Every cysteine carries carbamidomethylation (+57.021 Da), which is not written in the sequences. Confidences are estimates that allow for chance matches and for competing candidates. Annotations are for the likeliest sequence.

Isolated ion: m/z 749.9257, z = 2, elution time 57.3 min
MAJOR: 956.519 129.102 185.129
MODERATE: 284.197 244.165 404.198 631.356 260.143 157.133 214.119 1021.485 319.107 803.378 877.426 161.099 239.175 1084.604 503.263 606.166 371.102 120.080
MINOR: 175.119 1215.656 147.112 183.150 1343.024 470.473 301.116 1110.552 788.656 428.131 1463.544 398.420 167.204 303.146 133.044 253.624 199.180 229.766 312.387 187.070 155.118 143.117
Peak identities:
mz,ion
157.133,a2
175.119,y1
185.129,b2
284.197,b3
631.356,y5
956.519,y8
1084.604,y9
1215.656,y10
Peptide matches:
1. ALVMKPIDTQLNR [almost certain]
Mods: none
Molecular formula: C65H115N19O19S
Mass error: +2.1 ppm
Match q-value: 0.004
Neutral mass: 1497.837 Da

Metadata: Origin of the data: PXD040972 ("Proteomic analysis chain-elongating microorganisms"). Sample conditions: organism: Clostridium kluyveri-dominated enrichment culture; material: cell pellet; medium: mineral medium. Enzyme used for proteolysis: trypsin. The spectra come from Q Exactive, and fragmentation was by HCD.